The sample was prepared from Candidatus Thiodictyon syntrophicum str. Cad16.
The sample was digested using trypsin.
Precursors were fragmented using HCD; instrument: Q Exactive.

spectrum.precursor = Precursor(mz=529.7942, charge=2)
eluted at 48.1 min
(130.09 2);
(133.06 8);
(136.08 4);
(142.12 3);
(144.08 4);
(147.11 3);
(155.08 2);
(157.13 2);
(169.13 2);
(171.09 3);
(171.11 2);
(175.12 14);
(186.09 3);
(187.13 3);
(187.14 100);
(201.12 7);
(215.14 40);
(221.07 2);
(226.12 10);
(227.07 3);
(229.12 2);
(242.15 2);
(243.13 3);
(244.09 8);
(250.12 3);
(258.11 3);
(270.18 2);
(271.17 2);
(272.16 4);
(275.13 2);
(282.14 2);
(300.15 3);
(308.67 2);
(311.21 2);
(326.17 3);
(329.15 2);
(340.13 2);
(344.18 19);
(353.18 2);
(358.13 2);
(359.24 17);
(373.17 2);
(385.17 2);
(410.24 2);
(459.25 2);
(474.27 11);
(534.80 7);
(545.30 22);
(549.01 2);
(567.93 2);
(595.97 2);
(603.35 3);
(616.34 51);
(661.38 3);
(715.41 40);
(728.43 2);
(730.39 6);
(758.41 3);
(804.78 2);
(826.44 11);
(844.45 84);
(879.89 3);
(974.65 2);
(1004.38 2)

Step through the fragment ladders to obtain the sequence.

Neutral mass 1057.574 Da (precursor m/z 529.7942, 2+).

The y ladder begins at 19.018 (water plus a proton) and is read from the C-terminus:
y1 175.12: +156.10 = R
y3 359.24: +184.12 = maybe A + L/I; order not shown
y4 474.27: +115.03 = D
y5 545.30: +71.03 = A
y6 616.34: +71.04 = A
y7 715.41: +99.07 = V
y8 844.45: +129.04 = E
From the final y ion to the full peptide (MH+): 214.13 = maybe L/I + T; order not shown

From a start of one proton (1.007), the b ions read from the N-terminal end:
b2 215.14: +214.13 = maybe L/I + T; order not shown
b3 344.18: +129.04 = E

From these steps alone: <gap 214.13>EVAAD<gap 184.12>R.

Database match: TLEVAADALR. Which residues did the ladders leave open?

214.13 Da is TL, whose residues add up to 214.132.
184.12 Da is AL, whose residues add up to 184.121.
Peptide mass: 1057.577 Da (calculated).

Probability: 0.99
Labelled peaks:
171.11	internal VA
175.12	y1
187.14	a2
201.12	internal EV-28
215.14	b2
229.12	internal EV
242.15	internal VAA
243.13	internal LE
258.11	internal AAD
271.17	y2-17
282.14	internal EVA-18
300.15	internal EVA
308.67	y6(2+)
326.17	b3-18
329.15	internal AADA
344.18	b3
359.24	y3
474.27	y4
545.30	y5
616.34	y6
715.41	y7
826.44	y8-18
844.45	y8